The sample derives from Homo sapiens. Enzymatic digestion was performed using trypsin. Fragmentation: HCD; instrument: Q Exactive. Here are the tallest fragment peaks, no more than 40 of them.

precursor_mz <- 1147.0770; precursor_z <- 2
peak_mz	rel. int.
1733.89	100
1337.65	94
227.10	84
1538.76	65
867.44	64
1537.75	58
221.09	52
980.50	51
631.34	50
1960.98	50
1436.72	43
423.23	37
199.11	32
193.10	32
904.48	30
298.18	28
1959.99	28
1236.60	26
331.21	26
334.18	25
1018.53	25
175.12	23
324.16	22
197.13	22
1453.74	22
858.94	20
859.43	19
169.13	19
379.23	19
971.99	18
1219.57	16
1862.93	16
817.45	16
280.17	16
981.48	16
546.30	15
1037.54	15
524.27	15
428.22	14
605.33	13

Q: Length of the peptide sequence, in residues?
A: Length: 21 residues.

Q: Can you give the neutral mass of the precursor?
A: With 1.00728 as the proton mass, (m/z − 1.00728) × 2 = 2292.139 Da.

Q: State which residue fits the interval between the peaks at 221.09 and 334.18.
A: Subtraction gives 113.09, which matches the residue mass of leucine or isoleucine (L/I) (113.08).

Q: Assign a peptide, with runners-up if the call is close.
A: GYLPEPVTVTW[Dioxidation]NSGTLTNGVR
Confidence: 90%

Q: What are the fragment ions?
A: 169.13 [internal PV-CO], 175.12 [y1], 193.10 [a2], 197.13 [internal PV], 199.11 [internal PE-CO], 221.09 [b2], 227.10 [internal PE], 280.17 [internal PVT-H2O], 298.18 [internal PVT], 324.16 [internal PEP], 331.21 [y3], 334.18 [b3], 423.23 [internal PEPV], 524.27 [internal PEPVT], 546.30 [y5], 817.45 [y8], 858.94 [y16-NH3(2+)], 867.44 [y16(2+)], 904.48 [y9], 971.99 [y18-NH3(2+)], 980.50 [y18(2+)], 1018.53 [y10], 1219.57 [y11-NH3], 1236.60 [y11], 1337.65 [y12], 1436.72 [y13], 1537.75 [y14], 1538.76 [y14+i], 1733.89 [y16], 1862.93 [y17], 1959.99 [y18]

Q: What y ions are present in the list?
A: y1, y3, y5, y8, y9, y10, y11, y12, y13, y14, y16, y17 and y18.

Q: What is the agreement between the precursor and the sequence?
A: The calculated m/z is 1147.0766, so the error is +0.4 ppm.

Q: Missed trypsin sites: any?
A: No.

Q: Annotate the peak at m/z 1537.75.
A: That peak, m/z 1537.75, is y14: the last 14 residues (TVTWNSGTLTNGVR), charge 1+.